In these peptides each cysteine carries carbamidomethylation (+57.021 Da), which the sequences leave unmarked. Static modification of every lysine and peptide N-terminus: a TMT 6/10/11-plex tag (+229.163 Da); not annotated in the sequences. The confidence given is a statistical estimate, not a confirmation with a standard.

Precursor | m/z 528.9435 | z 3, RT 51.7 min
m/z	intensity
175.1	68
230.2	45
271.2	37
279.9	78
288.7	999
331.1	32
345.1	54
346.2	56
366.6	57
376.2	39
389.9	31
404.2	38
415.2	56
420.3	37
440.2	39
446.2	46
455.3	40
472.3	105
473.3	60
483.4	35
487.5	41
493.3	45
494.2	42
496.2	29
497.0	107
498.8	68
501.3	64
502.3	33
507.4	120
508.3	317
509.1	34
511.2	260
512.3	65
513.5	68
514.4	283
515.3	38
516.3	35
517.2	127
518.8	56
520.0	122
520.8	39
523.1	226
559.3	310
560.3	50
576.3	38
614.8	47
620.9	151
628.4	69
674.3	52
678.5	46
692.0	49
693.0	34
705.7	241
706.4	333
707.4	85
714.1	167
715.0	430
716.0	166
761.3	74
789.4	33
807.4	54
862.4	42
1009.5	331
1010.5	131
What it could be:
- DTLFTSDSGTRR [very high, 99%]
PTMs: only the fixed ones
Calculated mass: 1583.8106 Da
Mass error: -1.2 ppm
Intensity explained: 49%
Bond coverage: 9 of 11
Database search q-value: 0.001
Organism: Mus musculus
Residues the ladder does not order: S8-T10
Ion assignments: y1 (175.1); y5 2+ (288.7); y2 (331.1); b1 (345.1); y6 2+ (346.2); y7 2+ (389.9); y3-NH3 (415.2); y8 2+ (440.2); b2 (446.2); y4-NH3 (472.3); prec-H2O 3+ (523.1); b3 (559.3); b3 M+1 (560.3); y5 (576.3); y11 2+ (620.9); b11 2+ (705.7); b4 (706.4); b4 M+1 (707.4); b5-H2O (789.4); b5 (807.4); b7 (1009.5); b7 M+1 (1010.5)

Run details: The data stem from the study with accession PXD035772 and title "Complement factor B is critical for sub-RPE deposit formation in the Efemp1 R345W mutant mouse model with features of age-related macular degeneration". The sample analysed here came from Mus musculus. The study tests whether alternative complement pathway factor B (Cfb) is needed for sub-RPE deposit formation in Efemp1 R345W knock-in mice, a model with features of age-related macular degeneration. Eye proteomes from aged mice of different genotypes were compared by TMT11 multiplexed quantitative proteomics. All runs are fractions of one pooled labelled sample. Whole eyes minus lens; reduction, alkylation, ethanol-chloroform precipitation, trypsin digestion, TMT11 labelling, pooled, high-pH reversed-phase fractionation into 12 fractions, SPS-MS3 on Orbitrap Fusion Lumos. Digestion enzyme: trypsin. Instrument: Orbitrap Fusion Lumos; fragmentation: CID. Low-resolution MS/MS; allow 0.5 m/z on fragment masses.